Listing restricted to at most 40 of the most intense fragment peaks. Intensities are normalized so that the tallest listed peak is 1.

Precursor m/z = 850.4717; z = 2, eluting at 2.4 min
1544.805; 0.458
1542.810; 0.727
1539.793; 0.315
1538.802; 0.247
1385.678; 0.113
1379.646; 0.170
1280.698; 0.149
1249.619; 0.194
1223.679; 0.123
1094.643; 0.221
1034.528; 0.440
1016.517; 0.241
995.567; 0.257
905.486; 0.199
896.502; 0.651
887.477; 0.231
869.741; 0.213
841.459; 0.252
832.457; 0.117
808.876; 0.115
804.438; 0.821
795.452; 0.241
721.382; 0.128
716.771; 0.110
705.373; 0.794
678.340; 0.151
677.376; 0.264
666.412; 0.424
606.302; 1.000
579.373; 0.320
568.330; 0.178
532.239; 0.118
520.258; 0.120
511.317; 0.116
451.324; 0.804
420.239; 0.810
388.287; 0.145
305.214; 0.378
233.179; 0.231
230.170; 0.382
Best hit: [+304.2071]-N[+0.9840]GEVVTESQK[+304.2071], firm
Modified residues: a TMTpro tag on the N-terminus, deamidation on N1 and a TMTpro tag on K10
Chemical formula: C60[13C]14H124N14[15N]4O26
Precursor mass error: +0.2 ppm
Bonds covered: 9 of 9
Protein match: Peripherin (PRPH, P41219)
Organism: Homo sapiens
Measured neutral mass: 1698.929 Da
Annotated peaks: {"305.214": "whole tag", "420.239": "b1", "451.324": "y1", "579.373": "y2", "606.302": "b3", "666.412": "y3", "677.376": "a4", "705.373": "b4", "795.452": "y4", "804.438": "b5", "841.459": "prec-H2O^2", "887.477": "b6-H2O", "896.502": "y5", "905.486": "b6", "995.567": "y6", "1016.517": "b7-H2O", "1034.528": "b7", "1094.643": "y7", "1223.679": "y8", "1249.619": "b9", "1280.698": "y9"}

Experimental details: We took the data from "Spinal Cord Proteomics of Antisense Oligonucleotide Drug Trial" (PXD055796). Source species: Homo sapiens. The sample: run type: fraction series; material: spinal cord tissue; extract: high-pH reversed-phase peptide fraction; fraction: 43. The protease used was trypsin. The spectra come from Orbitrap Astral, and fragmentation was by HCD.